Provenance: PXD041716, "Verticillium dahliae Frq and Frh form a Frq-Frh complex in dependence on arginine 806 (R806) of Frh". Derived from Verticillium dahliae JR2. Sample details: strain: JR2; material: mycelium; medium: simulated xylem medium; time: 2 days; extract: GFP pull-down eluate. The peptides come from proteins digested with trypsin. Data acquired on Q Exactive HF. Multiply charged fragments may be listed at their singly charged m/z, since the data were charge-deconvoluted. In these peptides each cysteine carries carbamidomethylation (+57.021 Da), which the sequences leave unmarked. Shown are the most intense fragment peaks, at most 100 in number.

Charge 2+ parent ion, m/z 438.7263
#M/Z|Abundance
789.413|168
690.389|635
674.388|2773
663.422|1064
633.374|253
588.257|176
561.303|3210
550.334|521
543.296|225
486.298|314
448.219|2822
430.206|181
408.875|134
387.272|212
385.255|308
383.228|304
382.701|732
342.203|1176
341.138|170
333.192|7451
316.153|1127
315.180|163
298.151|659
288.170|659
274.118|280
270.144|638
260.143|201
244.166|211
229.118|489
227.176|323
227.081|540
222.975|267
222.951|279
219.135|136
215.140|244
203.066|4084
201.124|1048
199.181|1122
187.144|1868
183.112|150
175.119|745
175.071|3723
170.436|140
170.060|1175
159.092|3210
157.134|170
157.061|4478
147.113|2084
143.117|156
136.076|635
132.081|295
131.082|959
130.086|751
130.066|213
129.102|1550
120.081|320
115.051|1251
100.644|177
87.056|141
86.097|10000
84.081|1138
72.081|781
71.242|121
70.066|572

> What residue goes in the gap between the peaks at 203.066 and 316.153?
They sit 113.087 apart, and that matches leucine or isoleucine (L/I) (residue mass 113.084).

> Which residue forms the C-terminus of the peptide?
K (lysine).

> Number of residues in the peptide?
It contains 7 residues.

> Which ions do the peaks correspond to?
147.113 y1 +K
333.192 y2 +W
448.219 y3 +D
561.303 y4 +L
674.388 y5 +L
789.413 y6 +D
203.066 b2 +SD
316.153 b3 +L
129.102 y1-H2O
130.086 y1-NH3
315.180 y2-H2O
430.206 y3-H2O
543.296 y4-H2O
175.071 a2
199.181 int. LL-CO
201.124 int. DL-CO
227.176 int. LL
229.118 int. DL
342.203 int. DLL
84.081 imm K-NH3
86.097 imm L/I
159.092 imm W

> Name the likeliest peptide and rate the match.
#1 SDLLDWK - secure, 99%

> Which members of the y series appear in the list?
y1, y2, y3, y4, y5 and y6.

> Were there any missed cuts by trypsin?
No site was missed.

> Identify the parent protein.
Glycogen [starch] synthase (VDGE_01389, A0A444RV26), residues 634 to 640.

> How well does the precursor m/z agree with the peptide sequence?
m/z (calc) = 438.7267; error = -1.0 ppm.